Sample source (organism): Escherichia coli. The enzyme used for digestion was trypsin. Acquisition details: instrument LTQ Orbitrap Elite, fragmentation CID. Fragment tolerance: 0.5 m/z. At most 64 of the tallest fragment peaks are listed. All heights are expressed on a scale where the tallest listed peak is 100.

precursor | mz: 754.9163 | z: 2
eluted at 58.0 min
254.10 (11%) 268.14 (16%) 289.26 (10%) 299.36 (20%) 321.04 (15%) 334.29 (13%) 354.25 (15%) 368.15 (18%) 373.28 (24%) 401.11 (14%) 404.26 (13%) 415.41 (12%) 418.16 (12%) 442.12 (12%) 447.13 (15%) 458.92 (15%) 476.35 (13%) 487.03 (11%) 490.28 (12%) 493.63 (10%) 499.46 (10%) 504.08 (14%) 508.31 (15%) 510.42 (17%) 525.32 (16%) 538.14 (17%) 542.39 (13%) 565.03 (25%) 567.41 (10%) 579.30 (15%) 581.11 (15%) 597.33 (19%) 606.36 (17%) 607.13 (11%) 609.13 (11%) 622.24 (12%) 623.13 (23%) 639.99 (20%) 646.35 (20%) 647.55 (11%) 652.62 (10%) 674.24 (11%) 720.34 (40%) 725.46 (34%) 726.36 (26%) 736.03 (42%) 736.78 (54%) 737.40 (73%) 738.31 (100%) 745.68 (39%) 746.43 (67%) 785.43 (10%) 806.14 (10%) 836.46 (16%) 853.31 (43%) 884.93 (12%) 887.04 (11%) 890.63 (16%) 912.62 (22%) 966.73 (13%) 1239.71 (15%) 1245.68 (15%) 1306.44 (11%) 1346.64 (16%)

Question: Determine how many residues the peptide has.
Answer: The peptide has 14 residues.

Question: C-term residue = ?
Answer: Lysine, i.e. K.

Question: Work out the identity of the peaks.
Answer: 373.28 [y3]; 510.42 [y4]; 597.33 [y5]; 725.46 [y6]; 853.31 [y7]; 966.73 [y8]; 415.41 [b5]; 912.62 [b9]; 579.30 [y5-H2O]; 836.46 [y7-NH3]; 254.10 [b3-NH3]; 525.32 [b6-H2O]; 745.68 [prec-H2O(2+)]

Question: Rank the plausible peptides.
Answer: QAASGQLQQSHLLK (confident)

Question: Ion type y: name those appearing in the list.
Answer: y3, y4, y5, y6, y7 and y8.

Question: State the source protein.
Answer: Large ribosomal subunit protein uL29 (rpmC, P0A7M8), residues 31 to 44.

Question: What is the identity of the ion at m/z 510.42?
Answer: The m/z 510.42 peak is y4, meaning the last 4 residues (HLLK), charge 1+.